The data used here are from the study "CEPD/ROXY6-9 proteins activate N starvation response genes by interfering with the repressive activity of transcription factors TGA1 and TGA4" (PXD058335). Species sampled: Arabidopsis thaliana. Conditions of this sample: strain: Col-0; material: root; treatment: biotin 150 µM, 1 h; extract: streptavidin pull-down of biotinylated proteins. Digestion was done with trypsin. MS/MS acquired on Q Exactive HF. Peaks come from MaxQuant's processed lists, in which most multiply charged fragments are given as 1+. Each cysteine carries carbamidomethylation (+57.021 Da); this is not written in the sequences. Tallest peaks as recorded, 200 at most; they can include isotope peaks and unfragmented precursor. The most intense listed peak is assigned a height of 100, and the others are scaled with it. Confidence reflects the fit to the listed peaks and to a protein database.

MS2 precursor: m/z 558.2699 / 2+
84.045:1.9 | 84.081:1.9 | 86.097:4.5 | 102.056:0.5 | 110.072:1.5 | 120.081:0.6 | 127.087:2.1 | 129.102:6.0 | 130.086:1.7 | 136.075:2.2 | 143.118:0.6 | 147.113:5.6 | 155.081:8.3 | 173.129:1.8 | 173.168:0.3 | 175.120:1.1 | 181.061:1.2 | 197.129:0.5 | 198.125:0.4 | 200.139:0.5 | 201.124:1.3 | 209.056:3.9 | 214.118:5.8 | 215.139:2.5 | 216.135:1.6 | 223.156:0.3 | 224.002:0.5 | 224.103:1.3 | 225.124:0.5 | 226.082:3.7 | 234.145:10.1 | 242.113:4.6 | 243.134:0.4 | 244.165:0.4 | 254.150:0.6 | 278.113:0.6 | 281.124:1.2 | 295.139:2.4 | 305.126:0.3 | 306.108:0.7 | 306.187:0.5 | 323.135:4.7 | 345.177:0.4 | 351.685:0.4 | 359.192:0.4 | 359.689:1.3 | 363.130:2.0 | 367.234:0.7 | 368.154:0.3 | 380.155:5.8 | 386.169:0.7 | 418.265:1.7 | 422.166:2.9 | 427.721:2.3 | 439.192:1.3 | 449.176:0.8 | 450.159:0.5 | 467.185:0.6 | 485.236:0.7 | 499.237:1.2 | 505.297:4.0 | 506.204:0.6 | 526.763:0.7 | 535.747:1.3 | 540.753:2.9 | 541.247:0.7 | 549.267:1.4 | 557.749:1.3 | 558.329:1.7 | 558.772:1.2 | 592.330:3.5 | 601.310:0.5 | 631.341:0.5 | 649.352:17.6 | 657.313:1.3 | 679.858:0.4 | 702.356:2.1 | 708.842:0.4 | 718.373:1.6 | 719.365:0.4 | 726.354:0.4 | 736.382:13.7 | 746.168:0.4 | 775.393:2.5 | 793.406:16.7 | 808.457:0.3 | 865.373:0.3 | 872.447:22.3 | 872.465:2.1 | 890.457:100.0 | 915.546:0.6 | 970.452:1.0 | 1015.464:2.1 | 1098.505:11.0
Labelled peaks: a1 = 84.045, Imm-K-NH3 = 84.081, Imm-L/I = 86.097, internal PG-CO = 127.087, y1-H2O = 129.102, y1-NH3 = 130.086, y1 = 147.113, internal PG = 155.081, internal SL-CO = 173.129, internal SL = 201.124, b2-NH3 = 209.056, y2-H2O = 216.135, internal PGS-H2O = 224.103, b2 = 226.082, y2 = 234.145, internal PGS = 242.113, a3 = 295.139, b3-H2O = 305.126, b3-NH3 = 306.108, b3 = 323.135, internal GSSL = 345.177, internal SSLA = 359.192, y8-H2O^2 = 359.689, b4-NH3 = 363.130, b4 = 380.155, internal PGSGS = 386.169, y4 = 418.265, a5 = 439.192, b5-H2O = 449.176, b5-NH3 = 450.159, b5 = 467.185, y5 = 505.297, b6-H2O = 506.204, p-H2O^2 = 549.267, y6 = 592.330, y7-H2O = 631.341, y7 = 649.352, y8-H2O = 718.373, y8 = 736.382, y9-H2O = 775.393, y9 = 793.406, b10-NH3 = 865.373, y10-H2O = 872.447, y10 = 890.457
Plausible peptides:
1. [Gln->pyro-Glu]-QNPGSGSSLASK - 99%
Elemental formula: C45H74N14O19
Monoisotopic mass: 1114.5255 Da
Explained intensity: 81%
Order taken from the database: Q1-N2, L9-A10